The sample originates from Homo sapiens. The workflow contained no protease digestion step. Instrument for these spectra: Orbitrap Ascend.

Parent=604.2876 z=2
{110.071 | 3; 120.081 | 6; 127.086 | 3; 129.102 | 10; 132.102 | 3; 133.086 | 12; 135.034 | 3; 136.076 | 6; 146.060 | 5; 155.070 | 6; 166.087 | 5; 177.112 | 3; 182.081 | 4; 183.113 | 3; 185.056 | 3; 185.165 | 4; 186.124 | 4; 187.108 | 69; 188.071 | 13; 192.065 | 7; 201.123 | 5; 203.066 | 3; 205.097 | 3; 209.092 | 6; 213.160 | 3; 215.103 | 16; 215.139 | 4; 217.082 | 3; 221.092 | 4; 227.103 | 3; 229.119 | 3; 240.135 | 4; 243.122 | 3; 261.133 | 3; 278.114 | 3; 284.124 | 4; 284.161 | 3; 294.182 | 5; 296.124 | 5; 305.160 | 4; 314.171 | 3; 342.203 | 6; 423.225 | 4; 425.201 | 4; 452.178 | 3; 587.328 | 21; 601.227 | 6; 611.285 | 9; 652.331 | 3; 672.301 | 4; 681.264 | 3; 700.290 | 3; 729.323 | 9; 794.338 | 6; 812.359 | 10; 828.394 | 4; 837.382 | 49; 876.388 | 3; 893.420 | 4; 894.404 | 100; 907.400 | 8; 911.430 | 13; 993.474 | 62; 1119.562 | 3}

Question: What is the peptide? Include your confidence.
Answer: DVVGPEGMEKF
Confidence in the match: 99%

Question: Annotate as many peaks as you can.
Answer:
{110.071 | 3 none; 120.081 | 6 imm. F; 127.086 | 3 none; 129.102 | 10 none; 132.102 | 3 none; 133.086 | 12 none; 135.034 | 3 none; 136.076 | 6 none; 146.060 | 5 none; 155.070 | 6 none; 166.087 | 5 y1; 177.112 | 3 none; 182.081 | 4 none; 183.113 | 3 none; 185.056 | 3 none; 185.165 | 4 none; 186.124 | 4 none; 187.108 | 69 a2; 188.071 | 13 none; 192.065 | 7 none; 201.123 | 5 none; 203.066 | 3 none; 205.097 | 3 none; 209.092 | 6 int. PE-H2O; 213.160 | 3 none; 215.103 | 16 b2; 215.139 | 4 none; 217.082 | 3 none; 221.092 | 4 none; 227.103 | 3 int. PE; 229.119 | 3 none; 240.135 | 4 none; 243.122 | 3 none; 261.133 | 3 none; 278.114 | 3 none; 284.124 | 4 int. GPE; 284.161 | 3 none; 294.182 | 5 y2; 296.124 | 5 none; 305.160 | 4 none; 314.171 | 3 b3; 342.203 | 6 none; 423.225 | 4 y3; 425.201 | 4 none; 452.178 | 3 none; 587.328 | 21 none; 601.227 | 6 none; 611.285 | 9 y5; 652.331 | 3 none; 672.301 | 4 int. PEGMEK; 681.264 | 3 none; 700.290 | 3 none; 729.323 | 9 none; 794.338 | 6 none; 812.359 | 10 none; 828.394 | 4 none; 837.382 | 49 y7; 876.388 | 3 y8-H2O; 893.420 | 4 none; 894.404 | 100 y8; 907.400 | 8 none; 911.430 | 13 none; 993.474 | 62 y9; 1119.562 | 3 none}